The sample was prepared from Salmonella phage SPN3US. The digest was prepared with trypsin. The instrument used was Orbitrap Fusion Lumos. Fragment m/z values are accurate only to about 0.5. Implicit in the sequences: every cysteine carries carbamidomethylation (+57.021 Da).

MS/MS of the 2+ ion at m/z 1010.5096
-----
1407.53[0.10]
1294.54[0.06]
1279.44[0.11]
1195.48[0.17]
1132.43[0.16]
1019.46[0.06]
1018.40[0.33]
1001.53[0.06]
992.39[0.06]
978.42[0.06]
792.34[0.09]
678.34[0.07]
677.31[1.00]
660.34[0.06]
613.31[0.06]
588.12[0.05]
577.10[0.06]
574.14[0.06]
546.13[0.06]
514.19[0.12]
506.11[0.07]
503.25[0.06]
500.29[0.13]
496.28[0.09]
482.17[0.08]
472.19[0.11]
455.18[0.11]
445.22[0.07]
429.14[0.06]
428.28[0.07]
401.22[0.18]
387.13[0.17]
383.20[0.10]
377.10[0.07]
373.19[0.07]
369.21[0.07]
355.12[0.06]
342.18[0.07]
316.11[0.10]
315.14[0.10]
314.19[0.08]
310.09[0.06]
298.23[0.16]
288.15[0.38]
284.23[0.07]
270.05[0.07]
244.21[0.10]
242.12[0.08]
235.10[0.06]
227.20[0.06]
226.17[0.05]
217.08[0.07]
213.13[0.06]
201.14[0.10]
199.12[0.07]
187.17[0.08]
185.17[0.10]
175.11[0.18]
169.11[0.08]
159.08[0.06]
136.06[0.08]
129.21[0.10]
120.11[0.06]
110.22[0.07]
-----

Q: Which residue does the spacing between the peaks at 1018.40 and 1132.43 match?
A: Peak-to-peak difference 114.03; matches asparagine (N), residue mass 114.04.

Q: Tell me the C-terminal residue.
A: Arginine, written R.

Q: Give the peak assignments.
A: 175.11 y1 +R, 677.31 y5, 792.34 y6 +D, 1018.40 y8 +PE, 1132.43 y9 +N, 1279.44 y10 +F, 1407.53 y11 +Q, 187.17 b2 +VS, 316.11 b3 +E, 387.13 b4 +A, 500.29 b5 +L, 613.31 b6 +L, 270.05 y2-H2O, 660.34 y5-NH3, 169.11 b2-H2O, 298.23 b3-H2O, 369.21 b4-H2O, 482.17 b5-H2O, 159.08 a2, 472.19 a5, 288.15 y2 or a3, 120.11 imm F, 136.06 imm Y, 678.34 y5 M+1, 1019.46 y8 M+1

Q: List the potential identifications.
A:
  VSEALLQFNPEDPYEIR, 0.99

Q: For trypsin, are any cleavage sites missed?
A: There are none.

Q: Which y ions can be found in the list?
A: y1, y5, y6, y8, y9, y10 and y11.

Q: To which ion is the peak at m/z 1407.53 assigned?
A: m/z 1407.53 is due to y11, that is, the last 11 residues (QFNPEDPYEIR), charge 1+.